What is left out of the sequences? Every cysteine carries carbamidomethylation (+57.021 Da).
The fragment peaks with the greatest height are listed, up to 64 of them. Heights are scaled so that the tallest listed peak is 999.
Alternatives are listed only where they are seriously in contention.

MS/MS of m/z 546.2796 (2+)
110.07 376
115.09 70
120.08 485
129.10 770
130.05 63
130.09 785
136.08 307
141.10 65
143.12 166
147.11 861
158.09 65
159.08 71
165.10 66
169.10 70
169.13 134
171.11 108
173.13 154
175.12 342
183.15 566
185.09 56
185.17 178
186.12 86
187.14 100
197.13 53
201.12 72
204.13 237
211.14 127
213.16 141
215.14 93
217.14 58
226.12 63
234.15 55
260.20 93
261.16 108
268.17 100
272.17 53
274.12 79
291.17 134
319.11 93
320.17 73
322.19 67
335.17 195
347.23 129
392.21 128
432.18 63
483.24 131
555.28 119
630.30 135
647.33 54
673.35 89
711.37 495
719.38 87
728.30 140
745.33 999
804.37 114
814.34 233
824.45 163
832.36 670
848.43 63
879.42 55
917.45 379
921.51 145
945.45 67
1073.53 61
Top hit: RYYFDSIK (firm, 99%)
Modified residues: none | Intensity explained: 52% | Backbone bonds with an ion: 6 of 7 | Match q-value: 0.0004 | Observed mass: 1090.545 Da
Assignments:
| m/z | ion |
|---|---|
| 147.11 | y1 |
| 260.20 | y2 |
| 347.23 | y3 |
| 320.17 | b2 |
| 483.24 | b3 |
| 630.30 | b4 |
| 745.33 | b5 |
| 832.36 | b6 |
| 945.45 | b7 |
| 129.10 | y1-H2O |
| 130.09 | y1-NH3 |
| 728.30 | b5-NH3 |
| 804.37 | a6 |
| 917.45 | a7 |
| 173.13 | int. SI-CO |
| 201.12 | int. SI |
| 120.08 | imm(F) |
| 136.08 | imm(Y) |

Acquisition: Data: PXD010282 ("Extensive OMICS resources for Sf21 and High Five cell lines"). The study covers Spodoptera frugiperda and Trichoplusia ni. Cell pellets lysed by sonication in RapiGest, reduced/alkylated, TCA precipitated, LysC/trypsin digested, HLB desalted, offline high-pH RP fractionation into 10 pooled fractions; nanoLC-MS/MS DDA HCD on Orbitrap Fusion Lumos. Experimental condition: strain: Sf21; material: cells; extract: tryptic peptides, high pH reversed-phase prefractionated; method: MaxQuant Andromeda peak list, HCD FTMS. Cleavage enzyme: trypsin. Note that fragments of known charge are reported as if singly charged.